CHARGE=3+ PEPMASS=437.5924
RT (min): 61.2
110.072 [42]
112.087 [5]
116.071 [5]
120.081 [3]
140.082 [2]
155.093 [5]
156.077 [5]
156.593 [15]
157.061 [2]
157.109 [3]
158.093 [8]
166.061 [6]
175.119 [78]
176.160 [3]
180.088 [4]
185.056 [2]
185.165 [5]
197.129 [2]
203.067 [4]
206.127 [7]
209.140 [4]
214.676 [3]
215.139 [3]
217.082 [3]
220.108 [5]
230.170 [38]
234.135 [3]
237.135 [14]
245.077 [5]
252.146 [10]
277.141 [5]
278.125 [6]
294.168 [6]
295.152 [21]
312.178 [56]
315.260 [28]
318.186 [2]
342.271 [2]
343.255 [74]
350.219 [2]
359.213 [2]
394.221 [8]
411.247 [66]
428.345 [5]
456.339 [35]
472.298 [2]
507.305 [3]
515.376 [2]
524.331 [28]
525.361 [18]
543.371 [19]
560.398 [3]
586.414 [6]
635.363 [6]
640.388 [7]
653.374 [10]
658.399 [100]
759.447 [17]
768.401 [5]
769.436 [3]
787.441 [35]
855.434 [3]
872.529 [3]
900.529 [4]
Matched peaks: y1 (175.119); y2 (312.178); y2^2+ (156.593); y3 (411.247); y3^2+ (206.127); y4 (524.331); y5 (653.374); y6 (768.401); y7 (855.434); b1 (343.255); b2 (456.339); b3 (543.371); b4 (658.399); b5 (787.441); b6 (900.529); y1-H2O (157.109); y1-NH3 (158.093); y2-H2O (294.168); y2-NH3 (295.152); y3-NH3 (394.221); y4-NH3 (507.305); y5-H2O (635.363); y5-H2O^2+ (318.186); b3-H2O (525.361); b4-H2O (640.388); b5-H2O (769.436); a1 (315.260); a2 (428.345); a3 (515.376); a5 (759.447); a6 (872.529); int. SD-H2O (185.056); int. SD (203.067); int. VH-CO (209.140); int. DE-CO (217.082); int. VH (237.135); int. DE (245.077); int. LVH (350.219); imm. H (110.072); imm. R-NH3 (112.087); cleaved tag (230.170)
Best hit: (+229.16)-IISDELVHR
Confidence: 99%
Chemical formula: C55[13C]4H100N15[15N]O17
Calculated mass: 1309.7557 Da
Precursor error: -0.2 ppm
Matched intensity: 89%
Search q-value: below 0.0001
Protein match: Transcription termination factor, mitochondrial (mTTF, Q9V3F3)
Residues the ladder does not order: none

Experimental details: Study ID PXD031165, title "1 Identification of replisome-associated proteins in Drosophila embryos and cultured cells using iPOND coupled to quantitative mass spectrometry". The sample derives from Drosophila melanogaster. Conditions of this sample: extract: iPOND streptavidin pull-down of EdU-labelled nascent chromatin; multiplexed conditions: EdU pulse and thymidine chase replicates. Digestion: trypsin. For these spectra the fragmentation method was HCD.